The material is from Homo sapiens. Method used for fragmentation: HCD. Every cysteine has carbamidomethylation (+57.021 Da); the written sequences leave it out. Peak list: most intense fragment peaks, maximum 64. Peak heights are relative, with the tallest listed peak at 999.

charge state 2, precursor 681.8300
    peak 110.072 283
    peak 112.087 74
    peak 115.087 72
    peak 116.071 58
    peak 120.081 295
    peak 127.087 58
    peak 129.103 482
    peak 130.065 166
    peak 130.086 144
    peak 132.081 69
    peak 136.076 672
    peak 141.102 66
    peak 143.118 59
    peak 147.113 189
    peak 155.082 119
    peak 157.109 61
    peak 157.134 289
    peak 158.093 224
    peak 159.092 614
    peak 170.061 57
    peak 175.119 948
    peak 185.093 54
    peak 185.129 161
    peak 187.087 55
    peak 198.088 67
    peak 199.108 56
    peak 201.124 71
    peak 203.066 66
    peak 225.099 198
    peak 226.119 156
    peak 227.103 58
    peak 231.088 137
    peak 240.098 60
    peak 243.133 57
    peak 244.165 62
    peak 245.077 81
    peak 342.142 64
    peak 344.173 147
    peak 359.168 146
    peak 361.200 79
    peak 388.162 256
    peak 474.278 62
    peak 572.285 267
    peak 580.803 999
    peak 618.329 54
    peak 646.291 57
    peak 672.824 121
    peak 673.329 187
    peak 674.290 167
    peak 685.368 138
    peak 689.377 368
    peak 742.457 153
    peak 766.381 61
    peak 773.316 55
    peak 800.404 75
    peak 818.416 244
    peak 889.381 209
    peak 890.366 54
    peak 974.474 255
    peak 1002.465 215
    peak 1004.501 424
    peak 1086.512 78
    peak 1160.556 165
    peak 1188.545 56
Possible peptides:
1. SDRWESQLWR (very high)
Modifications: none; Calculated monoisotopic mass: 1361.6476 Da; Precursor mass error: -1.6 ppm; Backbone bonds with an ion: 7 of 9; Organism: Homo sapiens
Identified fragments:
112.087,immonium R-NH3
157.109,y1-H2O
158.093,y1-NH3
159.092,immonium W
175.119,y1
203.066,b2
342.142,b3-NH3
344.173,y2-NH3
359.168,b3
361.200,y2
474.278,y3
572.285,y8-NH3^2
580.803,y8^2
646.291,a5
672.824,p-H2O^2
673.329,p-H2O^2+i
674.290,b5
689.377,y5
800.404,y6-H2O
818.416,y6
889.381,b7
974.474,a8
1002.465,b8
1004.501,y7
1160.556,a9
1188.545,b9